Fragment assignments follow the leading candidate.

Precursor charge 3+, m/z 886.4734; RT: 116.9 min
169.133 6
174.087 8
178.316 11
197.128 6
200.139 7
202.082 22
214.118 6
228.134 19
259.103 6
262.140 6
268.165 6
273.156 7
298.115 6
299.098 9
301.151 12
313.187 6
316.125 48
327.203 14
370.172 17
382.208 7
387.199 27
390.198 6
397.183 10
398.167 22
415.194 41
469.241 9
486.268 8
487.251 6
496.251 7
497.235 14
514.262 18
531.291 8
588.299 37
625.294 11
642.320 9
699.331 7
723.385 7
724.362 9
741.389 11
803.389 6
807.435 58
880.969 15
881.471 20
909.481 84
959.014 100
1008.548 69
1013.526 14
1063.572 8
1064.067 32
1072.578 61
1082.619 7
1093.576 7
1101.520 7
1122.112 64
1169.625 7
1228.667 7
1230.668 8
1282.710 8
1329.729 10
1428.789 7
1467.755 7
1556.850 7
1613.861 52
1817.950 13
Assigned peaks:
* 262.14 = y2 +DK
* 390.20 = y3 +Q
* 588.30 = y5 +PT
* 803.39 = y7 +SQ
* 1013.53 = y9 +PL
* 1169.63 = y10 +R
* 1282.71 = y11 +L
* 723.39 = y12++ +Y
* 1613.86 = y14 +PA
* 807.44 = y14++
* 880.97 = y15++ +F
* 1817.95 = y16 +G
* 909.48 = y16++
* 959.01 = y17++ +V
* 1008.55 = y18++ +V
* 1072.58 = y19++ +Q
* 1122.11 = y20++ +V
* 1228.67 = y23++ +GGV
* 202.08 = b2 +NS
* 259.10 = b3 +G
* 316.13 = b4 +G
* 415.19 = b5 +V
* 514.26 = b6 +V
* 642.32 = b7 +Q
* 741.39 = b8 +V
* 699.33 = y6-NH3
* 1063.57 = y19-H2O++
* 1064.07 = y19-NH3++
* 298.12 = b4-H2O
* 299.10 = b4-NH3
* 397.18 = b5-H2O
* 398.17 = b5-NH3
* 496.25 = b6-H2O
* 497.24 = b6-NH3
* 625.29 = b7-NH3
* 724.36 = b8-NH3
* 174.09 = a2
* 387.20 = a5
* 486.27 = a6
* 200.14 = int(VQ-CO)
* 214.12 = int(GGV)
* 228.13 = int(VQ)
* 301.15 = int(SGGV)
* 313.19 = int(GGVV)
* 327.20 = int(VVQ)
* 881.47 = y15++ M+1
First choice: NSGGVVQVVGFPAYLRPLSQPTQDK 0.75 / NSGGVVQVVGFPAYIRPLSQPTQDK 0.25
The sequence fits with Ile and with Leu.
Precursor neutral mass: 2656.398 Da

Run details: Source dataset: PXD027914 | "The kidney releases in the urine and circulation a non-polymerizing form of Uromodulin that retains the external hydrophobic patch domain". Sample conditions: organism: Homo sapiens; method: Orbitrap Fusion Lumos, trypsin digest, EThcD. Enzyme: trypsin. Fragmented using HCD.